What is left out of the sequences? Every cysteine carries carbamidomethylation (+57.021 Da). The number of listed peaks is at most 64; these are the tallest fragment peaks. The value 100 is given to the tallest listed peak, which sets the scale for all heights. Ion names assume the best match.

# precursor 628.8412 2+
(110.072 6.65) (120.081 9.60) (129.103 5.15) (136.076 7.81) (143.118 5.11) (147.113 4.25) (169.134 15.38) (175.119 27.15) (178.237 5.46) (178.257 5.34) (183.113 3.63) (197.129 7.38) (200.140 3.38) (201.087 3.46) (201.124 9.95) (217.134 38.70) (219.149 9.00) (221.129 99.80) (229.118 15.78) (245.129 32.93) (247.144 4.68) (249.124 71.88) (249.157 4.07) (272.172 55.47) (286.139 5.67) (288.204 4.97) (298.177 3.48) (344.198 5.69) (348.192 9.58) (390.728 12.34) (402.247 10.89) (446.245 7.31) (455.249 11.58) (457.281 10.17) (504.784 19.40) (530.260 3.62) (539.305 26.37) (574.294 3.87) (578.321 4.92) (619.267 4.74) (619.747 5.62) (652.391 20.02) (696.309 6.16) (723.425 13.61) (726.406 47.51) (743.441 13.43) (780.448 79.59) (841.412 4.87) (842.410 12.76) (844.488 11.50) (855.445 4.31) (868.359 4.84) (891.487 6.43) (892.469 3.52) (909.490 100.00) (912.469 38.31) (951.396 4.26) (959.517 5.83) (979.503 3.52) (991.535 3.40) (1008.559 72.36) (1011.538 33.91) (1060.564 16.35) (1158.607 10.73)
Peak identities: 175.119 = y1; 288.204 = y2; 402.247 = y3; 539.305 = y4; 652.391 = y5; 723.425 = y6; 780.448 = y7; 390.728 = y7++; 909.490 = y8; 455.249 = y8++; 1008.559 = y9; 504.784 = y9++; 578.321 = y10++; 249.124 = b2; 348.192 = b3; 855.445 = b8; 891.487 = y8-H2O; 892.469 = y8-NH3; 446.245 = y8-H2O++; 991.535 = y9-NH3; 221.129 = a2; 201.124 = internal-VE-CO; 219.149 = internal-FV-CO; 229.118 = internal-VE; 247.144 = internal-FV; 286.139 = internal-VEG; 110.072 = imm(H); 120.081 = imm(F)
Putative IDs:
1) TFVEGALHNIR - 99%
Error: +0.4 ppm
Share of listed intensity explained: 60%
Bonds covered: 10 of 10
Observed mass: 1255.668 Da

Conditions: Sample origin: Moorella thermoacetica ATCC 39073. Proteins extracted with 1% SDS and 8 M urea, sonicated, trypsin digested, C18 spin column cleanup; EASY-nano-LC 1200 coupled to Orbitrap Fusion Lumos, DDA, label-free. Sample conditions: strain: ATCC 39073. The proteins had been digested by trypsin. MS instrument: Orbitrap Fusion Lumos | fragmentation: HCD.